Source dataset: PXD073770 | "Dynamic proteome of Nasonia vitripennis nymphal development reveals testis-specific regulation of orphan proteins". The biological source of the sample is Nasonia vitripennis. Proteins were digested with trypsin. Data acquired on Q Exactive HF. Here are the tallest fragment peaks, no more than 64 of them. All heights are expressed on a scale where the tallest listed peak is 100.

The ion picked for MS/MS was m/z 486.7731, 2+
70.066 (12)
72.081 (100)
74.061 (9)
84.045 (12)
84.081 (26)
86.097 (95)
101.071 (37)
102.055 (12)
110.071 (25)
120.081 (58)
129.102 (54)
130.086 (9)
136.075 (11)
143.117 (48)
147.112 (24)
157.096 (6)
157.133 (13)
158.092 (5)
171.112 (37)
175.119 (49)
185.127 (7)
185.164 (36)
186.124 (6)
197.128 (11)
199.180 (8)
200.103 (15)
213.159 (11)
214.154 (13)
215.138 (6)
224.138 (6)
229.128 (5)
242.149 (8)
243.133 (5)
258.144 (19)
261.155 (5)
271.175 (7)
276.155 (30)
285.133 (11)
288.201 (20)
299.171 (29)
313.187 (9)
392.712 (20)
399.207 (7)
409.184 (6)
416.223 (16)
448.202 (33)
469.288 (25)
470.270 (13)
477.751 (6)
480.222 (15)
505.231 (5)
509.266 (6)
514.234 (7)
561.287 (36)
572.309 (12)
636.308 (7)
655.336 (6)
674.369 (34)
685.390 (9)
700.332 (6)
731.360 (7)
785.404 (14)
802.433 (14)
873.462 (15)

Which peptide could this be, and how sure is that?
VAQILGDEK
Probability: 99%

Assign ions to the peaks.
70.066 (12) unassigned
72.081 (100) immonium V
74.061 (9) unassigned
84.045 (12) immonium E-H2O
84.081 (26) immonium K-NH3
86.097 (95) immonium L/I
101.071 (37) immonium Q
102.055 (12) immonium E
110.071 (25) unassigned
120.081 (58) unassigned
129.102 (54) y1-H2O
130.086 (9) y1-NH3
136.075 (11) unassigned
143.117 (48) a2
147.112 (24) y1
157.096 (6) unassigned
157.133 (13) unassigned
158.092 (5) unassigned
171.112 (37) b2
175.119 (49) unassigned
185.127 (7) unassigned
185.164 (36) unassigned
186.124 (6) unassigned
197.128 (11) unassigned
199.180 (8) unassigned
200.103 (15) AQ internal
213.159 (11) unassigned
214.154 (13) QI-CO internal
215.138 (6) unassigned
224.138 (6) unassigned
229.128 (5) unassigned
242.149 (8) QI internal
243.133 (5) unassigned
258.144 (19) y2-H2O
261.155 (5) unassigned
271.175 (7) a3
276.155 (30) y2
285.133 (11) unassigned
288.201 (20) unassigned
299.171 (29) b3
313.187 (9) AQI internal
392.712 (20) y7-H2O(2+)
399.207 (7) unassigned
409.184 (6) unassigned
416.223 (16) unassigned
448.202 (33) y4
469.288 (25) unassigned
470.270 (13) unassigned
477.751 (6) unassigned
480.222 (15) unassigned
505.231 (5) unassigned
509.266 (6) unassigned
514.234 (7) unassigned
561.287 (36) y5
572.309 (12) unassigned
636.308 (7) unassigned
655.336 (6) unassigned
674.369 (34) y6
685.390 (9) unassigned
700.332 (6) unassigned
731.360 (7) unassigned
785.404 (14) y7-NH3
802.433 (14) y7
873.462 (15) y8

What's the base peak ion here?
m/z 72.081 represents immonium V, namely the immonium ion of valine.

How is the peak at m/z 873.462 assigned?
The signal at m/z 873.462 corresponds to y8, namely the last 8 residues (AQILGDEK), charge 1+.